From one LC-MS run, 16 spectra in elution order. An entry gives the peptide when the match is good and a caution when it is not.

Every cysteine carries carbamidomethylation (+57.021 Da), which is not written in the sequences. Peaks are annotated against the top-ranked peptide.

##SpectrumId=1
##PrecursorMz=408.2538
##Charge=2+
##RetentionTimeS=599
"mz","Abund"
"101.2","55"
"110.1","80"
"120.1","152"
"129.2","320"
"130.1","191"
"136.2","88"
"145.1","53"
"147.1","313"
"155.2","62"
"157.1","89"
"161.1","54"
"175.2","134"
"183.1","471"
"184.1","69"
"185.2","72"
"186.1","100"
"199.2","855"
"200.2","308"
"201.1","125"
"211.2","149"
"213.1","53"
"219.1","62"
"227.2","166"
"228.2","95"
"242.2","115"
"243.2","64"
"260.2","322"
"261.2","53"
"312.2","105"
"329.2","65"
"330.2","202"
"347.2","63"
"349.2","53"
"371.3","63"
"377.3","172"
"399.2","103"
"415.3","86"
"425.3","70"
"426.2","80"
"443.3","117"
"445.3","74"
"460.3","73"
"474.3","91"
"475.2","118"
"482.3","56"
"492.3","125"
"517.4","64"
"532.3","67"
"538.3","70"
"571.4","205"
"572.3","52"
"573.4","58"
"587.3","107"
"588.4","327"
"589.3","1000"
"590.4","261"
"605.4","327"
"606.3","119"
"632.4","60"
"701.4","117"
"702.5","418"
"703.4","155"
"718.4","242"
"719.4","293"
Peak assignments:
589.3 y_6
199.2 a_2
702.5 y_7
260.2 y_2
129.2 y_1-H2O
147.1 y_1
590.4 y_6 13C
227.2 b_2
703.4 y_7 13C
242.2 y_2-H2O
399.2 p-H2O 2+
445.3 y_4
538.3 b_6-H2O
532.3 y_5
Best match: ILGSGQIK
Estimated confidence: 99%
Next best: none
Elemental formula: C36H66N10O11 | Error: +2.2 ppm | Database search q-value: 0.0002 | Species: Nitrosopumilus maritimus

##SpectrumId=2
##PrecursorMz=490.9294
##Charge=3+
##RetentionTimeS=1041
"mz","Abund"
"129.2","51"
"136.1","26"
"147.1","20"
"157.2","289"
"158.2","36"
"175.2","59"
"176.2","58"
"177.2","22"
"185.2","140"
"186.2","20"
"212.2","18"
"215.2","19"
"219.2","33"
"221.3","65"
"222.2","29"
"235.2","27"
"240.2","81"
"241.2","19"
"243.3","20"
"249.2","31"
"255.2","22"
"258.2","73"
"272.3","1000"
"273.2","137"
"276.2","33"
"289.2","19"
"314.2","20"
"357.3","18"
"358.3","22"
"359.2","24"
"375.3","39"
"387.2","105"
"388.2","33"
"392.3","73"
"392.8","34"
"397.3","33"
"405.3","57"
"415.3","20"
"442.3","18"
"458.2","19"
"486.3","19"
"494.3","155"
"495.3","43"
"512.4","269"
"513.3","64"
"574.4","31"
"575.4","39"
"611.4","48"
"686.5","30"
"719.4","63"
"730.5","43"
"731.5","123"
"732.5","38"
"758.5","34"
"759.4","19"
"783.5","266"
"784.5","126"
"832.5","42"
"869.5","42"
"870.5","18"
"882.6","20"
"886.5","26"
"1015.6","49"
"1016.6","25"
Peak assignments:
272.3 y_2
157.2 a_2 or y_1-H2O
783.5 y_8
185.2 b_2
784.5 y_8 13C
387.2 y_3
392.3 y_8 2+
258.2 y_4 2+
175.2 y_1
611.4 y_6-H2O
388.2 y_3 13C
686.5 y_7
255.2 y_2-NH3
882.6 y_9
314.2 b_3
442.3 b_4
Best match: ALEQFVPGGGKDPR
Estimated confidence: 99%
Next best: none
Elemental formula: C65H103N19O20 | Error: +2.5 ppm | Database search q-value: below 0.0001 | Species: Nitrosopumilus maritimus

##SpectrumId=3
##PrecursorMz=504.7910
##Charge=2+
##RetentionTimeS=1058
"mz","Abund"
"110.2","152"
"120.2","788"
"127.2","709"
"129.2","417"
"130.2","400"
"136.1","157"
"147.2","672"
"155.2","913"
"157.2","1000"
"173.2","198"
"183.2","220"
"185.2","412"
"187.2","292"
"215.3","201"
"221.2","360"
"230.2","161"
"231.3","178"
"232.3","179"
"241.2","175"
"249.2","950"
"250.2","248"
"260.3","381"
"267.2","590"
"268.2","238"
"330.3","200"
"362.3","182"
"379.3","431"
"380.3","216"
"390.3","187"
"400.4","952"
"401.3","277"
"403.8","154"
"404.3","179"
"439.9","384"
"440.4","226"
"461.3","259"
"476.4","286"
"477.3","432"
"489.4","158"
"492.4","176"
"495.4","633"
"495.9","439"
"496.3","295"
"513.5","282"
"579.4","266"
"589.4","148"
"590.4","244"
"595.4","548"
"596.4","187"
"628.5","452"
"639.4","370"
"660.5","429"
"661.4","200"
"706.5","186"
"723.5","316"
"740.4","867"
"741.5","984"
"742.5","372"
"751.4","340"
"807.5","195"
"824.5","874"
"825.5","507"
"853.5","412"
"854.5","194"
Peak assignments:
157.2 a_2
824.5 y_7
120.2 immonium F
147.2 y_1
595.4 y_5
825.5 y_7 13C
495.9 p-H2O 2+
129.2 y_1-H2O
185.2 b_2
260.3 y_2
723.5 y_6
807.5 y_7-NH3
596.4 y_5 13C
390.3 y_3-NH3
706.5 y_6-NH3
362.3 y_6 2+
Best match: ALTQSTFIK
Estimated confidence: 99%
Next best: none
Elemental formula: C46H77N11O14 | Error: +2.3 ppm | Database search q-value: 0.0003 | Species: Nitrosopumilus maritimus

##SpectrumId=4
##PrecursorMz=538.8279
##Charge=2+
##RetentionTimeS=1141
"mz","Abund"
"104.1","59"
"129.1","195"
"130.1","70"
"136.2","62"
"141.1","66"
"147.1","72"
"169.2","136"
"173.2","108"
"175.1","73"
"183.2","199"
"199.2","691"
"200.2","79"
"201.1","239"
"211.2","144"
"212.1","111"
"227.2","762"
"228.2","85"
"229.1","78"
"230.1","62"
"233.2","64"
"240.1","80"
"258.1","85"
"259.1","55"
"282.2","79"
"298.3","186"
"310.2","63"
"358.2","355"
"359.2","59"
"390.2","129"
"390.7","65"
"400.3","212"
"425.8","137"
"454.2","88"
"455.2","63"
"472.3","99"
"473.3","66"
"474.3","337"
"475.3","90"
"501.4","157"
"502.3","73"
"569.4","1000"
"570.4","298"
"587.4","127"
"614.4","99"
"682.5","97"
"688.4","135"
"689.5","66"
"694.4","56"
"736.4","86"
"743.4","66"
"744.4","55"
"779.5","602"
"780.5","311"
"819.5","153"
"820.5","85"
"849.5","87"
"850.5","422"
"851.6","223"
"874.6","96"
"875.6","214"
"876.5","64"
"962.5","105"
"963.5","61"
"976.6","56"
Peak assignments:
569.4 y_5
227.2 b_2
199.2 a_2
779.5 y_7
850.5 y_8
358.2 y_3
780.5 y_7 13C
570.4 y_5 13C
851.6 y_8 13C
129.1 y_1-H2O
298.3 b_3
425.8 y_8 2+
390.2 y_7 2+
587.4 b_6-H2O
472.3 y_4
682.5 y_6
454.2 y_4-H2O
147.1 y_1
359.2 y_3 13C
Best match: LLAPIPNPNK
Estimated confidence: 99%
Next best: none
Elemental formula: C50H85N13O13 | Error: +2.1 ppm | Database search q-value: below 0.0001 | Species: Nitrosopumilus maritimus

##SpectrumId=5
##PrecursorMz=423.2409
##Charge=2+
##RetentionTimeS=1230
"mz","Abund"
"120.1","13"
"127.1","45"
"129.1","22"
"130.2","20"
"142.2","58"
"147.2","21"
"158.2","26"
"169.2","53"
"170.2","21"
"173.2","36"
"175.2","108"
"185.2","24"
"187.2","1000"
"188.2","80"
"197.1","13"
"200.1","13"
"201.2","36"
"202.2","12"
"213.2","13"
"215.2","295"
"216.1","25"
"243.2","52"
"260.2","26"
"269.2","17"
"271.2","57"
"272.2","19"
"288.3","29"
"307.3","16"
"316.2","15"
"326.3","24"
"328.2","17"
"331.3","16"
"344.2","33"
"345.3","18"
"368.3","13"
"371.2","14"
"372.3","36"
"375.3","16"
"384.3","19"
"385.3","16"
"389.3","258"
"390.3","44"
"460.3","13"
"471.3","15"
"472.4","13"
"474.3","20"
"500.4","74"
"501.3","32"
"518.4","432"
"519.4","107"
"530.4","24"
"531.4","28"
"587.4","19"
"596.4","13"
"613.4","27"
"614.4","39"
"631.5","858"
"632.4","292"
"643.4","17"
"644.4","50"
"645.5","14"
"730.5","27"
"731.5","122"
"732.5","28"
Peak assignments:
187.2 a_2
631.5 y_5
518.4 y_4
215.2 b_2
632.4 y_5 13C
389.3 y_3
175.2 y_1
519.4 y_4 13C
500.4 y_4-H2O
271.2 y_2-NH3
390.3 y_3 13C
614.4 y_5-NH3
372.3 y_3-NH3
288.3 y_2
613.4 y_5-H2O
730.5 y_6
158.2 y_1-NH3
530.4 a_5
Best match: DVLETLR
Estimated confidence: 99%
Next best: none
Elemental formula: C36H64N10O13 | Error: +2.1 ppm | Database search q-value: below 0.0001 | Species: Nitrosopumilus maritimus

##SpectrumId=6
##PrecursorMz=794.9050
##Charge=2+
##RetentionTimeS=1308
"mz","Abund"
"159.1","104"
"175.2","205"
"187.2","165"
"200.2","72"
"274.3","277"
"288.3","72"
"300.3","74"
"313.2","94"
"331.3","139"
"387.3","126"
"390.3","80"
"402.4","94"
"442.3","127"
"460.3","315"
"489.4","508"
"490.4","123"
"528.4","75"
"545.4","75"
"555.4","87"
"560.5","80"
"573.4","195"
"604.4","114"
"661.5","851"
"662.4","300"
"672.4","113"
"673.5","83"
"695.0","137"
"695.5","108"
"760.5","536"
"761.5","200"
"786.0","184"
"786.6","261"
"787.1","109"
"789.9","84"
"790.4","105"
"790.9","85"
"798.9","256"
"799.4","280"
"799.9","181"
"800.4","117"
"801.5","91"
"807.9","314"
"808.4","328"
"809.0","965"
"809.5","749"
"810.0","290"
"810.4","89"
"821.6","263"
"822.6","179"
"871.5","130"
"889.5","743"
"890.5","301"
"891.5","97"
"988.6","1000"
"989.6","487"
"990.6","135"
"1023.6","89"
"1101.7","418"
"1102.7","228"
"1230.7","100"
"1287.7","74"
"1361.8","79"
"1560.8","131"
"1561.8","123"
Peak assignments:
786.6 y_7
786.0 p-H2O 2+
390.3 y_3
560.5 y_5
1361.8 y_12
528.4 b_5
200.2 a_2
Best match: QVNDACDILGIKDK
Estimated confidence: 90%
Next best: none
Elemental formula: C66H113N19O24S | Error: +1.8 ppm | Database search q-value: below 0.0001 | Species: Nitrosopumilus maritimus

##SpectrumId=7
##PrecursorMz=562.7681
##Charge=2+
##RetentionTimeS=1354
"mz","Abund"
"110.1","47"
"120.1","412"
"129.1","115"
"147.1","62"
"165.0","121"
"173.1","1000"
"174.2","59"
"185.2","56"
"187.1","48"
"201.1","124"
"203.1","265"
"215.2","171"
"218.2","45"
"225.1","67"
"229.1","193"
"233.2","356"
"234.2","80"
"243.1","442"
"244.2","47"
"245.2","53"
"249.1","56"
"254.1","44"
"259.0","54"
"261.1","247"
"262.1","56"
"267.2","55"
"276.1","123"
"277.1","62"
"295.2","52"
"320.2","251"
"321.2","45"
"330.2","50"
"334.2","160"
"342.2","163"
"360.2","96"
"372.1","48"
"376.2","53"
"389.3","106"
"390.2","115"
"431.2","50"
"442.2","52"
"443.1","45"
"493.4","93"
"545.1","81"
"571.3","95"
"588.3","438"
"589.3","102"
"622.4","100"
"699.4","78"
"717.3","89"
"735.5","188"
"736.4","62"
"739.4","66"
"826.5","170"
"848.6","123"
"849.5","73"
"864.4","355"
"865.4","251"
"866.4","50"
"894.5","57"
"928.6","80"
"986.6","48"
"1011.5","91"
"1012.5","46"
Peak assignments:
243.1 y_2-H2O or b_2-H2O
588.3 y_5
120.1 immonium F
233.2 a_2
864.4 y_7
865.4 y_7 13C
261.1 y_2 or b_2
390.2 b_3-H2O
129.1 y_1-H2O
589.3 y_5 13C
571.3 y_5-NH3
1011.5 y_8
717.3 y_6
699.4 y_6-H2O
147.1 y_1
376.2 y_3
1012.5 y_8 13C
Best match: IFFEPDDNK
Estimated confidence: 99%
Next best: none
Elemental formula: C52H73N11O17 | Error: +2.7 ppm | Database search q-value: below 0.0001 | Species: Nitrosopumilus maritimus

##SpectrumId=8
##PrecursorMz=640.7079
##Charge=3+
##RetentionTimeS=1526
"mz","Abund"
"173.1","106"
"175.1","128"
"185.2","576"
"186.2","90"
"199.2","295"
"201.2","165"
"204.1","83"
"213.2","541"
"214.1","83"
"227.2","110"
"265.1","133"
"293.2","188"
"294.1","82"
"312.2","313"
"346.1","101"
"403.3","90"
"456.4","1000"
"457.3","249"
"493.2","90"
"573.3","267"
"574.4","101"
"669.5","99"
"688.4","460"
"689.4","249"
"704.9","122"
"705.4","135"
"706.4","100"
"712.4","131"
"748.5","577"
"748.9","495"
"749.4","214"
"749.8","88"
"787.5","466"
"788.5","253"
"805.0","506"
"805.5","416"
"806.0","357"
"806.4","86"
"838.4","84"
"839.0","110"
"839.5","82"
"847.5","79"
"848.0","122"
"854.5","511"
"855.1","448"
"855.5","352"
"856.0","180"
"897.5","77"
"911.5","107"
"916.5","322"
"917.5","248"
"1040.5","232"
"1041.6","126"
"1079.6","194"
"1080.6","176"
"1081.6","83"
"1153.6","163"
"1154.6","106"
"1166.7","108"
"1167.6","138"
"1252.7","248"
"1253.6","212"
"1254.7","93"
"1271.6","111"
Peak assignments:
456.4 y_4
748.5 y_14 2+
185.2 a_2
213.2 b_2
854.5 y_16 2+
805.0 y_15 2+
312.2 b_3
457.3 y_4 13C
175.1 y_1
704.9 y_13 2+
669.5 y_12 2+
Best match: VIVISATNRPNAIDPALR
Estimated confidence: 90%
Next best: none
Elemental formula: C84H146N26O25 | Error: +3.4 ppm | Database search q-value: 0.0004 | Species: Nitrosopumilus maritimus

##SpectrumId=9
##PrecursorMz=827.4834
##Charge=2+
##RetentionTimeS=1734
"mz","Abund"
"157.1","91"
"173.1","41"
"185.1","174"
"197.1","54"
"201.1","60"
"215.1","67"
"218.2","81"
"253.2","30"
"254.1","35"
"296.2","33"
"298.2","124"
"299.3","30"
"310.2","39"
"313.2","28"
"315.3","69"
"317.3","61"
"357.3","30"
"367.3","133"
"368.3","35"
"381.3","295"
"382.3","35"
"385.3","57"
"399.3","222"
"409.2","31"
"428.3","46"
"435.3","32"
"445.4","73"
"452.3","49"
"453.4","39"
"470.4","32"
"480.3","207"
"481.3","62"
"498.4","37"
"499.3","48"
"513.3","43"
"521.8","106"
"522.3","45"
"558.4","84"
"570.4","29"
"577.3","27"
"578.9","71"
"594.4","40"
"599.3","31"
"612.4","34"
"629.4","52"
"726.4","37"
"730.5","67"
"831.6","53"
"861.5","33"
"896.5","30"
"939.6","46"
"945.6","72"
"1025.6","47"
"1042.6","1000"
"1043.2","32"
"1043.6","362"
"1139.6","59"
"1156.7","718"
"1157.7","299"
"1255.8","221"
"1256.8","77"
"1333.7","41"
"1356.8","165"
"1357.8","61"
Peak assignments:
1042.6 y_10
1156.7 y_11
1157.7 y_11 13C
381.3 b_4-H2O
399.3 b_4
1255.8 y_12
480.3 b_5-H2O
185.1 b_2
1356.8 y_13
298.2 b_3
521.8 y_10 2+
157.1 a_2
558.4 y_5
218.2 y_2
1256.8 y_12 13C
445.4 y_4
945.6 y_9
578.9 y_11 2+
730.5 y_7
481.3 b_5-H2O 13C
1357.8 y_13 13C
317.3 y_3
201.1 y_2-NH3
1139.6 y_11-NH3
831.6 y_8
629.4 y_6
428.3 y_4-NH3
594.4 b_6-H2O
498.4 b_5
470.4 a_5
896.5 a_9
Best match: ALITVNPNTTALQVAK
Estimated confidence: 99%
Next best: none
Elemental formula: C73H128N20O23 | Error: +3.7 ppm | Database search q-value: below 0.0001 | Species: Nitrosopumilus maritimus

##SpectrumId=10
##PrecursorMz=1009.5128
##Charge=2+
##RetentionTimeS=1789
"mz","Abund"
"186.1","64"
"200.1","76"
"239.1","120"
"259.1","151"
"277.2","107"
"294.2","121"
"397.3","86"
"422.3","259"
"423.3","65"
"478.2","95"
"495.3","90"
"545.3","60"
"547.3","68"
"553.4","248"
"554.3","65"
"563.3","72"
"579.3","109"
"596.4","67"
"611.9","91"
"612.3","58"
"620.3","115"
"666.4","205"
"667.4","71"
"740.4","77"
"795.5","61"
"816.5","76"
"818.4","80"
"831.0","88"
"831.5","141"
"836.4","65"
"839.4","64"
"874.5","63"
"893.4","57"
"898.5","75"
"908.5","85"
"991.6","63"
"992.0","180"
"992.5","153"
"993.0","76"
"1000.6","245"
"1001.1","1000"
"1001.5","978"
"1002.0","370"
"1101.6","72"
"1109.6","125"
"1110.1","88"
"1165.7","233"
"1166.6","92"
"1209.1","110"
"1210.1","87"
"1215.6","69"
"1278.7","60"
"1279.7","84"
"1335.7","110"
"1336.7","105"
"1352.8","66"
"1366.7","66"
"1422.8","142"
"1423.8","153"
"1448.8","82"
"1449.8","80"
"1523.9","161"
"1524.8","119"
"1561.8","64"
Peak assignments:
422.3 y_4
553.4 y_5
1000.6 p-H2O 2+
1165.7 y_12
666.4 y_6
1523.9 y_16
1423.8 y_15 13C
1422.8 y_15
294.2 y_2
1524.8 y_16 13C
620.3 b_14 2+
1335.7 b_15-NH3
579.3 b_6-NH3
277.2 y_2-NH3
1336.7 b_15-NH3 13C
478.2 b_5-NH3
1166.6 y_12 13C
495.3 b_5
831.0 y_17 2+
1448.8 b_16-NH3
1449.8 b_16-NH3 13C
740.4 b_8
200.1 b_2
667.4 y_6 13C
596.4 b_6
1352.8 b_15
423.3 y_4 13C
836.4 b_9-NH3
554.3 y_5 13C
874.5 y_18 2+
1278.7 y_13
893.4 b_10-NH3
Best match: QAASHTGSLGGSNAIIMGAFK
Estimated confidence: 99%
Next best: none
Elemental formula: C86H140N26O28S | Error: +2.9 ppm | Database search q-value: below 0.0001 | Species: Nitrosopumilus maritimus

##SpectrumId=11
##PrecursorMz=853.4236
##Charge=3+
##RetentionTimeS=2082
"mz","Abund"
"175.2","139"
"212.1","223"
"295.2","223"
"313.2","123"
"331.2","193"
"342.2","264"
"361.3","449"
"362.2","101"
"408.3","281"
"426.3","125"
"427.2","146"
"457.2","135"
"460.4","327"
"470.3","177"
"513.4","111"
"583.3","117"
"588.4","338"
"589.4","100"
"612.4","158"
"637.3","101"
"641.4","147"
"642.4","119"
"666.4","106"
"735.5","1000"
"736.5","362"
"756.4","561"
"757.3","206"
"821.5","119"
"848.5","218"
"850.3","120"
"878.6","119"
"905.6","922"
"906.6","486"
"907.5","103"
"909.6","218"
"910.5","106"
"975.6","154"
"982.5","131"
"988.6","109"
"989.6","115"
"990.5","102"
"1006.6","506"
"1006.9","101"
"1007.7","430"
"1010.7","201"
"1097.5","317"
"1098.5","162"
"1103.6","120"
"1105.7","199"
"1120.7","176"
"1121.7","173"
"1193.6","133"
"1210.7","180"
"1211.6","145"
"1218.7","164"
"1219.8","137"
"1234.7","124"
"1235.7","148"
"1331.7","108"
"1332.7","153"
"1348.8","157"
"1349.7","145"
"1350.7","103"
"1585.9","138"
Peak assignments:
735.5 y_6
905.6 y_8
756.4 b_7
1006.6 y_9
906.6 y_8 13C
361.3 y_3
736.5 y_6 13C
588.4 y_5
460.4 y_4
1097.5 b_10
408.3 b_4-H2O
212.1 b_2
295.2 b_3-H2O
848.5 y_7
757.3 b_7 13C
1210.7 b_11
1120.7 y_10
1098.5 b_10 13C
1348.8 y_12
641.4 b_6
1349.7 y_12 13C
1211.6 b_11 13C
175.2 y_1
1193.6 b_11-NH3
982.5 b_9
426.3 b_4
1234.7 y_11
313.2 b_3
989.6 y_9-NH3
513.4 b_5
988.6 y_9-H2O
1331.7 y_12-NH3
362.2 y_3 13C
589.4 y_5 13C
Best match: NPTLSQDPEDINNNTGIFQVSVR
Estimated confidence: 99%
Next best: none
Elemental formula: C108H172N32O40 | Error: +3.2 ppm | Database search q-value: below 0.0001 | Species: Nitrosopumilus maritimus

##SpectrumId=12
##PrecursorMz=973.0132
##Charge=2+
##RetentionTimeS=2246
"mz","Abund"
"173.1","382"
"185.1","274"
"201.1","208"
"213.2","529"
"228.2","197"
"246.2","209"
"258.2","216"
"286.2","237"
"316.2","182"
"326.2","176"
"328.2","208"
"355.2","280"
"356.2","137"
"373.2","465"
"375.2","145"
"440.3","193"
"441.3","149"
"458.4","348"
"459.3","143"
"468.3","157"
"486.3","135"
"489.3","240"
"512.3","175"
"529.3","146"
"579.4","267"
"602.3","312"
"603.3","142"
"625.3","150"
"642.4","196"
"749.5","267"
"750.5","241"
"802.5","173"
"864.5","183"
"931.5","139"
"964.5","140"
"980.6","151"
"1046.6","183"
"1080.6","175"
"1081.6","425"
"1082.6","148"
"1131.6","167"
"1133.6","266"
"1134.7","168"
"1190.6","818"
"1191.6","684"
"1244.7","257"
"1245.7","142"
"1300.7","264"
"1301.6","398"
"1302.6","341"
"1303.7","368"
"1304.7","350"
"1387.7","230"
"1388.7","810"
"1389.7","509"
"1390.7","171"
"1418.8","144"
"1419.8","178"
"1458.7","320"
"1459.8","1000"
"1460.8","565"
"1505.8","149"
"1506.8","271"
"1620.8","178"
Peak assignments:
373.2 b_4
458.4 y_9 2+
355.2 b_4-H2O
1244.7 b_12
201.1 a_2 or y_2-NH3
316.2 b_3
1245.7 b_12 13C
Best match: VESGEITQADVDASIVLAK
Estimated confidence: 30%
Next best: VESGIETQADVDASIVLAK, probability 30%
The peaks leave doubt about the order of one residue pair.

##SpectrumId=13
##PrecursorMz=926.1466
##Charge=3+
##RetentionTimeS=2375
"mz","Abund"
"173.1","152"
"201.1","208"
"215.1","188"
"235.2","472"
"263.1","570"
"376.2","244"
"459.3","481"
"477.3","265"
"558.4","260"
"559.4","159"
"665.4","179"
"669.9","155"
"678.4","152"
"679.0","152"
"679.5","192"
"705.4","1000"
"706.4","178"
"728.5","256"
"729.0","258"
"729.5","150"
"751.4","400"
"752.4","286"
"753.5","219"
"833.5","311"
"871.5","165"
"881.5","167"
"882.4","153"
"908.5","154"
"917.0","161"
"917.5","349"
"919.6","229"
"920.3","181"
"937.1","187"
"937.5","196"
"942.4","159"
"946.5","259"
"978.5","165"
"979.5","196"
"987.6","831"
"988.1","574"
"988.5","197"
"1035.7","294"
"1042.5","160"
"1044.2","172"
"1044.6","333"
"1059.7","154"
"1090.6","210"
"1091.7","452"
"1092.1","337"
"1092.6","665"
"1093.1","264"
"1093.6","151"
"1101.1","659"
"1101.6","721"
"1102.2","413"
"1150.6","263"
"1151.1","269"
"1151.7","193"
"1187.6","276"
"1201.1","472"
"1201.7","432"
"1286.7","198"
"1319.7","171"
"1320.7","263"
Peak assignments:
705.4 y_7
987.6 y_18 2+
1101.1 y_20 2+
263.1 b_2
459.3 b_4-H2O
235.2 a_2
1201.1 y_22 2+
833.5 y_8
1187.6 y_11
477.3 b_4
1150.6 y_21 2+
558.4 b_5-H2O
946.5 y_9
376.2 b_3
1286.7 y_12
937.1 y_17 2+
920.3 p-H2O 3+
706.4 y_7 13C
1044.2 y_19 2+
1059.7 y_10
Best match: DFITVNITNENTQVQILKPGMTGDK
Estimated confidence: 99%
Next best: none
Elemental formula: C120H198N32O41S | Error: +2.4 ppm | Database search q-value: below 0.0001 | Species: Nitrosopumilus maritimus

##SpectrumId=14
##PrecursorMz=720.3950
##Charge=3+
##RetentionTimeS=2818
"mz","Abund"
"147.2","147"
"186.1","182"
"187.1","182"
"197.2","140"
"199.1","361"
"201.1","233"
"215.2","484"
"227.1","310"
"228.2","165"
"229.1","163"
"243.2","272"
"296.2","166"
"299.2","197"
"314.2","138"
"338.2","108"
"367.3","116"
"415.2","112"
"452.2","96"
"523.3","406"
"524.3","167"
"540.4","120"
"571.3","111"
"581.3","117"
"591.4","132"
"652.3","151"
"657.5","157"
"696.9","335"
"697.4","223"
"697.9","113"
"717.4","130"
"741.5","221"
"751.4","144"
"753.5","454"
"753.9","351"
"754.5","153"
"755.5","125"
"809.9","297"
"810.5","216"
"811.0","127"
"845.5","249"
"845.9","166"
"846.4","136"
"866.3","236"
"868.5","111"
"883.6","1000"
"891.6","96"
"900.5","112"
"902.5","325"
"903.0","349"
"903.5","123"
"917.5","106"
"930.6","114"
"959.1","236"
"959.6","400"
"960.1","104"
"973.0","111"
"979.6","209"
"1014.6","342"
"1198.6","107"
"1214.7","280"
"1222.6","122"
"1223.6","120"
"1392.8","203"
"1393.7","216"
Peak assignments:
215.2 a_2
753.5 y_14 2+
523.3 b_5-H2O
696.9 y_13 2+
902.5 y_17 2+
809.9 y_15 2+
243.2 b_2
845.5 y_16 2+
959.1 y_18 2+
866.3 y_8
1393.7 y_13 13C
979.6 y_9
1392.8 y_13
524.3 b_5-H2O 13C
652.3 y_6
147.2 y_1
751.4 y_7
1222.6 y_11
581.3 y_5
338.2 b_3-H2O
452.2 b_4-H2O
Best match: ELLNAIIGIDKLDVASESMK
Estimated confidence: 99%
Next best: none
Elemental formula: C94H163N23O32S | Error: +3.5 ppm | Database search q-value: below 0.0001 | Species: Nitrosopumilus maritimus

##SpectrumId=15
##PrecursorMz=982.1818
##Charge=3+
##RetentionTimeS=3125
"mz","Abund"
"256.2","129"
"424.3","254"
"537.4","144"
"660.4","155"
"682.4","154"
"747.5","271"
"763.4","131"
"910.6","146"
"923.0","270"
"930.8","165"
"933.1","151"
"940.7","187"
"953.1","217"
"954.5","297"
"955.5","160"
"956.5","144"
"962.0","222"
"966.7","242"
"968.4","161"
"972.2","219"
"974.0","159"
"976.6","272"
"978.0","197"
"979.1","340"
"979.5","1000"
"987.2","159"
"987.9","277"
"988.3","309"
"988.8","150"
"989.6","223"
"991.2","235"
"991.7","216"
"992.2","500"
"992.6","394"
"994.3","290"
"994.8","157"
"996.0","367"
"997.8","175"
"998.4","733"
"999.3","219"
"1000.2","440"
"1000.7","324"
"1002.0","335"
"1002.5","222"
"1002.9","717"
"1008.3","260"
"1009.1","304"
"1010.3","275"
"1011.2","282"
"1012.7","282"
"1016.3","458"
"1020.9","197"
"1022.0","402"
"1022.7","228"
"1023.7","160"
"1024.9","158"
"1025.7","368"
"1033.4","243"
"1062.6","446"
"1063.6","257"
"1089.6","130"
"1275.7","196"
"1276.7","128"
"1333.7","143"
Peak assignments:
1062.6 y_10
976.6 p-H2O 3+
747.5 b_8-H2O
1063.6 y_10 13C
1033.4 y_19 2+
933.1 b_18-H2O 2+
537.4 b_6-H2O
1333.7 y_13
763.4 y_7
256.2 b_3
Best match: ALAISVPINEDILYVAAEPDSDYGALPK
Estimated confidence: 60%
Next best: none

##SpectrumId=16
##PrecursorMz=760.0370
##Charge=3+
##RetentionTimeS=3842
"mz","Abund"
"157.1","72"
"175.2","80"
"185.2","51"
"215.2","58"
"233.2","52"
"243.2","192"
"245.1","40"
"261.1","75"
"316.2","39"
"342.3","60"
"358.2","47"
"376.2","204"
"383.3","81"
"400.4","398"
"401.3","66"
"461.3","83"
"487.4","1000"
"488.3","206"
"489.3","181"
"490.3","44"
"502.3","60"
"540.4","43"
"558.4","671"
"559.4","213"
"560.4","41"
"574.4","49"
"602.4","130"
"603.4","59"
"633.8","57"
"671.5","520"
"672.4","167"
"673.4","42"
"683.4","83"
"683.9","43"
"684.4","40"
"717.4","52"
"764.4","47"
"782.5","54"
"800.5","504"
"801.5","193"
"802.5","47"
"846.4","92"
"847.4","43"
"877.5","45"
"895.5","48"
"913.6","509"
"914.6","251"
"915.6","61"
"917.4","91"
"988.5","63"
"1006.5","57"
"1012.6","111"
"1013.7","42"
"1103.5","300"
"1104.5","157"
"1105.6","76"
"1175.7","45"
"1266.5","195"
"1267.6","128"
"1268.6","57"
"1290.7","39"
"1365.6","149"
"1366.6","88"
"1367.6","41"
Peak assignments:
487.4 y_4
558.4 y_5
671.5 y_6
913.6 y_8
800.5 y_7
400.4 y_3
1103.5 b_10
914.6 y_8 13C
559.4 y_5 13C
488.3 y_4 13C
376.2 b_3
1266.5 b_11
801.5 y_7 13C
243.2 b_2-H2O
672.4 y_6 13C
1104.5 b_10 13C
1365.6 b_12
602.4 b_5
1267.6 b_11 13C
1012.6 y_9
846.4 b_7
917.4 b_8
1366.6 b_12 13C
461.3 a_4
683.4 b_12 2+
383.3 y_3-NH3
175.2 y_1
261.1 b_2
401.3 y_3 13C
988.5 b_9
603.4 b_5 13C
633.8 b_11 2+
782.5 y_7-H2O
233.2 a_2
717.4 b_6
574.4 a_5
358.2 b_3-H2O
1175.7 y_10
540.4 y_5-H2O
847.4 b_7 13C
1013.7 y_9 13C
1290.7 y_11
Best match: MEDLIDEAADYVLELASPQR
Estimated confidence: 99%
Next best: none
Elemental formula: C98H156N24O36S | Error: +2.5 ppm | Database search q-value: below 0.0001 | Species: Nitrosopumilus maritimus

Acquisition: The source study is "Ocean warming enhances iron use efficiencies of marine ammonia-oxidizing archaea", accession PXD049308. This one is from Nitrosopumilus maritimus SCM1. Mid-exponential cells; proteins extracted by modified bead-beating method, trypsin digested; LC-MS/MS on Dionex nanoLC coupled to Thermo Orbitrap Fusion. The proteins were cleaved with trypsin. Tandem mass spectra were obtained on Orbitrap Fusion. Fragments were measured at unit resolution, so match them within 0.5 m/z.